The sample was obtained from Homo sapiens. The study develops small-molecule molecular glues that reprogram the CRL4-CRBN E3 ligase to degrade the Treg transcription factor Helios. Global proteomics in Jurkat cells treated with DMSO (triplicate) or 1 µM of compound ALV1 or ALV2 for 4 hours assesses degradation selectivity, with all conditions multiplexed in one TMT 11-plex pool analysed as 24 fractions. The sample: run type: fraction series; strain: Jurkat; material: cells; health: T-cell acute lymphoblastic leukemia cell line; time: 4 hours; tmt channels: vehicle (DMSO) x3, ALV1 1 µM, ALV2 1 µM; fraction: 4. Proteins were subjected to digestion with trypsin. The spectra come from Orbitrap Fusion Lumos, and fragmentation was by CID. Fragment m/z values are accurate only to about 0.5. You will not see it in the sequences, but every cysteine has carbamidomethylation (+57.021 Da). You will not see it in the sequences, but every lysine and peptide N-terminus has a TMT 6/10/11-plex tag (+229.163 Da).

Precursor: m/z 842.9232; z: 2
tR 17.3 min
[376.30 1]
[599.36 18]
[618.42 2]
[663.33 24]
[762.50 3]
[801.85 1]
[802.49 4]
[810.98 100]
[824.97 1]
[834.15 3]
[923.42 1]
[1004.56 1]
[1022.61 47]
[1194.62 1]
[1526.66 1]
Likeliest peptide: NM(+15.99)GDPYGSGGQK (90%)
PTMs: oxidation on M2 | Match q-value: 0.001 | Termini: one end was not made by the enzyme | Order not fixed by the main ion series: N1-M2, G3-D4, P5-Y6, G7-S8, G9-Q11
Fragment ions:
* 376.30 = y1
* 618.42 = y4
* 663.33 = b4
* 762.50 = y6
* 834.15 = precursor-H2O(2+)
* 923.42 = b6
* 1004.56 = y8-H2O
* 1022.61 = y8
* 1194.62 = y10